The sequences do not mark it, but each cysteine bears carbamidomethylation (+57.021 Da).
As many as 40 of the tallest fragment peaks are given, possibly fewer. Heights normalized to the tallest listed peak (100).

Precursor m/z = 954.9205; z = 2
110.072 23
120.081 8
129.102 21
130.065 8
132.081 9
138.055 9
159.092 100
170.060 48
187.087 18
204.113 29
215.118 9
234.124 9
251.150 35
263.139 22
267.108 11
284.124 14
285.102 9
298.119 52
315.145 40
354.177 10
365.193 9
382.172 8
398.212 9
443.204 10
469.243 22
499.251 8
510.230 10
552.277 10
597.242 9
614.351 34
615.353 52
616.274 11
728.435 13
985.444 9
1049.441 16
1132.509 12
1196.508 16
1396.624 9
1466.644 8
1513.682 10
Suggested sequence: WQQGNVFSCSVM[Oxidation]HEAL
Confidence: highly likely
Modified residues: oxidation on M12 | Monoisotopic mass: 1907.8295 Da | Observed mass: 1907.826 Da | Residues the ladder does not order: W1-Q2, G4-V6, S8-V11, H13-L16
Fragment ions: 159.092: W immonium, 298.119: b(2)-NH3, 315.145: b(2), 110.072: H immonium, 469.243: y(4), 1196.508: y(10), 1049.441: y(9), 1132.509: y(10)-CH4SO, 616.274: y(5), 267.108: int HE, 552.277: y(5)-CH4SO, 443.204: b(3), 285.102: int M[Oxidation]H, 597.242: b(5)-NH3, 985.444: y(9)-CH4SO, 1466.644: y(13), 120.081: F immonium

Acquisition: The sample originates from Homo sapiens. The protease here was trypsin. Acquisition instrument: Q Exactive HF.